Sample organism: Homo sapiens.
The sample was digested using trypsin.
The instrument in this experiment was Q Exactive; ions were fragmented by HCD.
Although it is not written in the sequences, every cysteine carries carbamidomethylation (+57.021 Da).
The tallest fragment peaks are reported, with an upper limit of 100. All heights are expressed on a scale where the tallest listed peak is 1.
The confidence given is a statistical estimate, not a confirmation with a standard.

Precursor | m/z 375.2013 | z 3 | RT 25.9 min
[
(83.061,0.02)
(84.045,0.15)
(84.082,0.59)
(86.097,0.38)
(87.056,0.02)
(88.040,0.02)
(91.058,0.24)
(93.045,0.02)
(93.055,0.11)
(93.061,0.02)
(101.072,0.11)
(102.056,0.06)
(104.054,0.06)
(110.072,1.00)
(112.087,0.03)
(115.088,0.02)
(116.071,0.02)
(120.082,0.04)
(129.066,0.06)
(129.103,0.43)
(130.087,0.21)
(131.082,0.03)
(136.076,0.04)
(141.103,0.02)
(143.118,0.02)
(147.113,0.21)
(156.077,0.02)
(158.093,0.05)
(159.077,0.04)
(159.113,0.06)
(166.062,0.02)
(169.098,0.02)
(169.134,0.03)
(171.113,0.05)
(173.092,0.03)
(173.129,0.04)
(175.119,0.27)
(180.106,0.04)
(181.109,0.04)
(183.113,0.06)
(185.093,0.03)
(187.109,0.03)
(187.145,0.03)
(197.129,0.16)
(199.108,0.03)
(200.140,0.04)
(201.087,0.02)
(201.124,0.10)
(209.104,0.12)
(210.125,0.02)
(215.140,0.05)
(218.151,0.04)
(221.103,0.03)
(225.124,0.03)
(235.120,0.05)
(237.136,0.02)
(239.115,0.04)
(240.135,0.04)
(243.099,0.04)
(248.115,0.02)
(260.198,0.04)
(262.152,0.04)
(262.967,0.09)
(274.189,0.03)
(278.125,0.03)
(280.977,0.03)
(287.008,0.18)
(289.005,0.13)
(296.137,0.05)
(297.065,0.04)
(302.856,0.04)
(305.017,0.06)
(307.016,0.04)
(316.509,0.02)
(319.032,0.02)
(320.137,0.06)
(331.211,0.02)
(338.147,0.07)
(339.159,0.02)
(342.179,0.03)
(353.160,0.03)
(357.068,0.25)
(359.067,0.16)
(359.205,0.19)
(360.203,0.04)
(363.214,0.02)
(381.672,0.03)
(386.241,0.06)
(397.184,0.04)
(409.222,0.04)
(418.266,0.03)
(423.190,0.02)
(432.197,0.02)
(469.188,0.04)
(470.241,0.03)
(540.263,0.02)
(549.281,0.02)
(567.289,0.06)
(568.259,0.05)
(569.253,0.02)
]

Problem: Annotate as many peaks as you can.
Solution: 86.10 immonium L/I, 110.07 immonium H, 112.09 immonium R-NH3, 131.08 a2, 158.09 y1-NH3, 159.08 b2, 175.12 y1, 180.11 y3++, 262.15 y2, 278.13 b3-H2O, 296.14 b3, 342.18 y3-NH3, 359.21 y3, 397.18 b4, 409.22 int(HTLG), 549.28 b6-H2O, 567.29 b6

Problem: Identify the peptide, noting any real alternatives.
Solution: SAHTLGPTPSR 99%

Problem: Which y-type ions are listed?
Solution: y1, y2 and y3.